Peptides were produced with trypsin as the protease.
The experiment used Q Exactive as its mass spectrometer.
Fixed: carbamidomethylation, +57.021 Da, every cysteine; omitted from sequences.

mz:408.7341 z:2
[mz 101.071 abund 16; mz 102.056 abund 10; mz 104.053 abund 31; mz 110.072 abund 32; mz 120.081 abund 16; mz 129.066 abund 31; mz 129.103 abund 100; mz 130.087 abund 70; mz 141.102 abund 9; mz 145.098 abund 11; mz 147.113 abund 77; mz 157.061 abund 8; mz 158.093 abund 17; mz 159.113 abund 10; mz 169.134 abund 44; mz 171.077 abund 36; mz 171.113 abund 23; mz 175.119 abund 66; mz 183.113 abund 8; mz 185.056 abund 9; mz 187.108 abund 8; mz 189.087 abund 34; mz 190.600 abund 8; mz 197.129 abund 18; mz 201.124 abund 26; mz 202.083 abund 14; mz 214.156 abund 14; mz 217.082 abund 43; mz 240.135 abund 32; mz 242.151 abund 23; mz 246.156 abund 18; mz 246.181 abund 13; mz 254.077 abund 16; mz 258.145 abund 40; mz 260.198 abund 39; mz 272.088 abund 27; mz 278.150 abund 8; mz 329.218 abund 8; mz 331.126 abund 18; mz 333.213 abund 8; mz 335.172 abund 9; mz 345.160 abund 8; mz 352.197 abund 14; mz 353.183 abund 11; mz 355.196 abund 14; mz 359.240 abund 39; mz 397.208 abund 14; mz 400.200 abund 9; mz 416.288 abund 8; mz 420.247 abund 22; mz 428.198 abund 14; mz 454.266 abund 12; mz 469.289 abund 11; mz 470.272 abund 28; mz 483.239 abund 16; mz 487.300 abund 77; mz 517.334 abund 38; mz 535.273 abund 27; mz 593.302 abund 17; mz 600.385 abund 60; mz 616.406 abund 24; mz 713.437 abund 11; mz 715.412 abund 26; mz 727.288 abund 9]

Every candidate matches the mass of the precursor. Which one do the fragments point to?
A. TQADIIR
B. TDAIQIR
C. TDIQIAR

TDIQIAR, labeled C. b and y ions with a match: 2 for A, 4 for B and 7 for C.

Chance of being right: 99%
Annotation: 175.119 y1, 246.156 y2, 359.240 y3, 487.300 y4, 600.385 y5, 715.412 y6, 217.082 b2, 158.093 y1-17, 469.289 y4-18, 470.272 y4-17, 189.087 a2, 101.071 immonium Q